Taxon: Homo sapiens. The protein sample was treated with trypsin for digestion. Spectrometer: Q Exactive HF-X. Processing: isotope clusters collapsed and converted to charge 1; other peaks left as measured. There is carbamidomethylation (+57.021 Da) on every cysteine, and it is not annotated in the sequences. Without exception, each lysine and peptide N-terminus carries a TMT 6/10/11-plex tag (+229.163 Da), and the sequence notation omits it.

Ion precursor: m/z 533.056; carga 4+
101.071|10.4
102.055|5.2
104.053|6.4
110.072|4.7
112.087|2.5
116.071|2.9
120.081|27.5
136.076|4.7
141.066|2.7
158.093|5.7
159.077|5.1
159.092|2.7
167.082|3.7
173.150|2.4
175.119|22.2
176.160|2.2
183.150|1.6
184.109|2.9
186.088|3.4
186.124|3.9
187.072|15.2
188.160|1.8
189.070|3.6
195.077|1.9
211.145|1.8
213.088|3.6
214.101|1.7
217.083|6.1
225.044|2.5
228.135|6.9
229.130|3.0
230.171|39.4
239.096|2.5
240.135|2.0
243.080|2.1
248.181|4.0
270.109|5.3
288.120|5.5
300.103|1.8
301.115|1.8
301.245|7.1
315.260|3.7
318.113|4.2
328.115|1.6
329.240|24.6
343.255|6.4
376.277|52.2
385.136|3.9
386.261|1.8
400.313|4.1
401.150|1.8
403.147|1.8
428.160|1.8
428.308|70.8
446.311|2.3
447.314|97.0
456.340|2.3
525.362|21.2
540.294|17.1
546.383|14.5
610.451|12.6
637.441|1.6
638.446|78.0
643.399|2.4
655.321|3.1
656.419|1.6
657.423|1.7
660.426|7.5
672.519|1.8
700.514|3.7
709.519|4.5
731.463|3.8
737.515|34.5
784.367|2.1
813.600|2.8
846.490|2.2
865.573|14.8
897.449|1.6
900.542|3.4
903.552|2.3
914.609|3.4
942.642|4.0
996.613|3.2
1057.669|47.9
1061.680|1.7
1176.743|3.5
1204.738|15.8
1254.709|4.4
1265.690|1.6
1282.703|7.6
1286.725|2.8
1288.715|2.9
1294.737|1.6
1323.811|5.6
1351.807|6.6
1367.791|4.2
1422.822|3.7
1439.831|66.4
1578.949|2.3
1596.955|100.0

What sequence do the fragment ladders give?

The precursor is at m/z 533.056, its charge is 4+, and its neutral mass is 2128.195 Da.

The y-ion series, read from the C-terminus, with a start of 19.018 (water plus a proton):
y1 376.277: +357.259 = K(+229.16)
y2 447.314: +71.037 = A
y3 546.383: +99.069 = V
y4 660.426: +114.043 = N
y5 731.463: +71.037 = A
y6 846.490: +115.027 = D
Last y -> MH+ (whole peptide): 1282.71 = an open gap

Start at 1.007 (a proton) and follow the b series from the N-terminus:
b1 329.240: +328.233 = V with the terminal +229.16
b2 428.308: +99.068 = V
b3 525.362: +97.054 = P
b4 638.446: +113.084 = L/I
b5 737.515: +99.069 = V
b6 865.573: +128.058 = Q
b7 996.613: +131.040 = M

From b 996.613, y 846.490 and the neutral mass: 287.11 = an open gap

Result: VVPLVQM[gap 287.11]DANVAK, incomplete where a mass is shown. I and L are not distinguished.

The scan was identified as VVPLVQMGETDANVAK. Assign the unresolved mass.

287.11 Da is GET, whose residues add up to 287.112.
Total: 2128.197 Da calculated, 2128.195 Da from the precursor.

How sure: firm
Fragment matches: 376.277 -> y1 | 447.314 -> y2 | 546.383 -> y3 | 660.426 -> y4 | 731.463 -> y5 | 846.490 -> y6 | 329.240 -> b1 | 428.308 -> b2 | 525.362 -> b3 | 638.446 -> b4 | 737.515 -> b5 | 865.573 -> b6 | 996.613 -> b7 | 643.399 -> y4-NH3 | 301.245 -> a1 | 400.313 -> a2 | 610.451 -> a4 | 709.519 -> a5 | 158.093 -> int(AN-CO) | 159.077 -> int(GE-CO) | 183.150 -> int(PL-CO) | 186.088 -> int(AN) | 187.072 -> int(GE) | 189.070 -> int(MG) | 211.145 -> int(PL) | 217.083 -> int(TD) | 228.135 -> int(VQ) | 270.109 -> int(GET-H2O) | 288.120 -> int(GET) | 300.103 -> int(MGE-H2O) | 301.115 -> int(DAN) | 318.113 -> int(MGE) | 403.147 -> int(GETD) | 101.071 -> Q immonium | 102.055 -> E immonium | 104.053 -> M immonium | 230.171 -> intact tag